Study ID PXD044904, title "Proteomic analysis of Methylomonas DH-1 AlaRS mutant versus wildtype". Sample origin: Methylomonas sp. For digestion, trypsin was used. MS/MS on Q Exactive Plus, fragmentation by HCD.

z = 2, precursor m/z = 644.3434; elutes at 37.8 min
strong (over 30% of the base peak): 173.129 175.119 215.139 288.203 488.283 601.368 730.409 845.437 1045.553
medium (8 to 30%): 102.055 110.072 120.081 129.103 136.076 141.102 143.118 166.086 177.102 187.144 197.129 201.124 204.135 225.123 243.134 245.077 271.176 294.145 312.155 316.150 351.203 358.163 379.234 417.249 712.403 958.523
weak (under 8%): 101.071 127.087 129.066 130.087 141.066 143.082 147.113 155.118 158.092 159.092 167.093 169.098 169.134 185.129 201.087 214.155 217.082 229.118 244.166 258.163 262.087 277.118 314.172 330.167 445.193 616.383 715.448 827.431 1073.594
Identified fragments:
m/z 175.119: y(1)
m/z 288.203: y(2)
m/z 417.249: y(3)
m/z 488.283: y(4)
m/z 601.368: y(5)
m/z 730.409: y(6)
m/z 845.437: y(7)
m/z 958.523: y(8)
m/z 1045.553: y(9)
m/z 243.134: b(2)
m/z 330.167: b(3)
m/z 158.092: y(1)-NH3
m/z 271.176: y(2)-NH3
m/z 712.403: y(6)-H2O
m/z 827.431: y(7)-H2O
m/z 225.123: b(2)-H2O
m/z 312.155: b(3)-H2O
m/z 102.055: a(1)
m/z 215.139: a(2)
m/z 173.129: int. LS-CO
m/z 185.129: int. IA
m/z 201.087: int. AE
m/z 201.124: int. LS
m/z 217.082: int. DE-CO
m/z 229.118: int. LD
m/z 245.077: int. DE
m/z 314.172: int. EIA
m/z 316.150: int. SLD
m/z 358.163: int. LDE
m/z 445.193: int. SLDE
Assignment: ELSLDEIAEIR [99%]
Modifications: none; Precursor mass error: +0.3 ppm; Intensity explained: 68%; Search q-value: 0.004; Observed mass: 1286.672 Da